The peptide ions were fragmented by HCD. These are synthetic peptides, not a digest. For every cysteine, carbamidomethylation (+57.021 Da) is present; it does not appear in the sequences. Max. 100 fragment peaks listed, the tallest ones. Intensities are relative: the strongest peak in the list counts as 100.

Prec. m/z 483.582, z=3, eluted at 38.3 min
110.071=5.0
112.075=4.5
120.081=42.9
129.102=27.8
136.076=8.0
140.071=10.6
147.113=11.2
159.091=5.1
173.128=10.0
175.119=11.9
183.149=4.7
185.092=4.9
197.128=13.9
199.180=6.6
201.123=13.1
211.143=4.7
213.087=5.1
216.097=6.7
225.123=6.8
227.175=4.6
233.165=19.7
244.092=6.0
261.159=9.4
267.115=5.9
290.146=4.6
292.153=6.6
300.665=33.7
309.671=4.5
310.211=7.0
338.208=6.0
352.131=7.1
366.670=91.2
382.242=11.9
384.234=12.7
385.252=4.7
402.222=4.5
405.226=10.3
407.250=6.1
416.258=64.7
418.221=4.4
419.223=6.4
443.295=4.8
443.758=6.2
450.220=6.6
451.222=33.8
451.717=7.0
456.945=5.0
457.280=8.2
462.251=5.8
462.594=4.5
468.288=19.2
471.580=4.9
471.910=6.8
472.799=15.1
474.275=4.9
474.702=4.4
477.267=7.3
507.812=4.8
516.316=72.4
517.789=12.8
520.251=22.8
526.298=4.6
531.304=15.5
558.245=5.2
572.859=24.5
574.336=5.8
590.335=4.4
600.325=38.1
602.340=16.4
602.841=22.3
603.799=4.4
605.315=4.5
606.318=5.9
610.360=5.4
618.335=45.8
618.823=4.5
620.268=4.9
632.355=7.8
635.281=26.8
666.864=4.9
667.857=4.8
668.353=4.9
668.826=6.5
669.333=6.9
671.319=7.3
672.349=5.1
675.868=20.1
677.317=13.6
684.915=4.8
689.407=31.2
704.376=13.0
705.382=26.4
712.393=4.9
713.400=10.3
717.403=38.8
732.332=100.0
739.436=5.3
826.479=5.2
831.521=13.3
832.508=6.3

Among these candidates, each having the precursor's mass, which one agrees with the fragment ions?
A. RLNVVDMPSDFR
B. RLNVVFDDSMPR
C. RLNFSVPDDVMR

C, sequence RLNFSVPDDVMR. Matched b and y ions stand at 2 for A, 2 for B and 11 for C.

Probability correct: 0.99
Identified fragments:
mz,ion
175.119,y1
405.226,y3
520.251,y4
635.281,y5
732.332,y6
366.670,y6²⁺
384.234,b3
531.304,b4
618.335,b5
309.671,b5²⁺
717.403,b6
600.325,b5-H2O
300.665,b5-H2O²⁺
689.407,a6
120.081,imm F